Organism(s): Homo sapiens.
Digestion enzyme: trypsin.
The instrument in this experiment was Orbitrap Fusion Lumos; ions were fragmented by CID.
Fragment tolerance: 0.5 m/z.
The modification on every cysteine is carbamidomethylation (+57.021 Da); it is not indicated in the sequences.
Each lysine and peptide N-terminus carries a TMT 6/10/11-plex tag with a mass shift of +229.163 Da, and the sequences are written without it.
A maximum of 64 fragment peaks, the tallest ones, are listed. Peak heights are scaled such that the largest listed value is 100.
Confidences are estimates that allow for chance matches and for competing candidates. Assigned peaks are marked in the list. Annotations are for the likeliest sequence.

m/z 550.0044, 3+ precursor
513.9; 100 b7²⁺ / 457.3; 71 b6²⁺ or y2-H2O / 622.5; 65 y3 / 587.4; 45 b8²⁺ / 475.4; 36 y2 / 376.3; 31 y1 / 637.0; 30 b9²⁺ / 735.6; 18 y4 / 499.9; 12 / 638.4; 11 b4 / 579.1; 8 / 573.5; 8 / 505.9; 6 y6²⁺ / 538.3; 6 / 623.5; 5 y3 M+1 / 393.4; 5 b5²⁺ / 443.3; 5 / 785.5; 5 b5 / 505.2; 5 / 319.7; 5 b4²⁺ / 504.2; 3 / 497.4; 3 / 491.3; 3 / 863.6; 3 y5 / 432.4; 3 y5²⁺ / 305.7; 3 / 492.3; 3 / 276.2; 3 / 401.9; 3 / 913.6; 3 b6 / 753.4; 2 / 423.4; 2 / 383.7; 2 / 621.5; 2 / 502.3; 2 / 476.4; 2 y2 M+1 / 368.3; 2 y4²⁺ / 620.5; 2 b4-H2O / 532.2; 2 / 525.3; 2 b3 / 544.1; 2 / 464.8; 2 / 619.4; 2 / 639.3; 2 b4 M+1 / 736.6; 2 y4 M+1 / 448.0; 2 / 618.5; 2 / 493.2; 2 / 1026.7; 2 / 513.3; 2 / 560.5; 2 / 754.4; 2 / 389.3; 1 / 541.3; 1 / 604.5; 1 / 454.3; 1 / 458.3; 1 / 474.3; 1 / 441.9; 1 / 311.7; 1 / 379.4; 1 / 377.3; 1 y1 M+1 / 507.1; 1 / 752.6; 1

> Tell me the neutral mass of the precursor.
Neutral mass: 1646.991 Da; formula: (m/z − 1.00728) × 3.

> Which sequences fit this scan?
#1 SHAIFQIFVK	99%

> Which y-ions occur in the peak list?
y1, y2, y3, y4, y5 and y6.

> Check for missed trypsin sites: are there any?
None.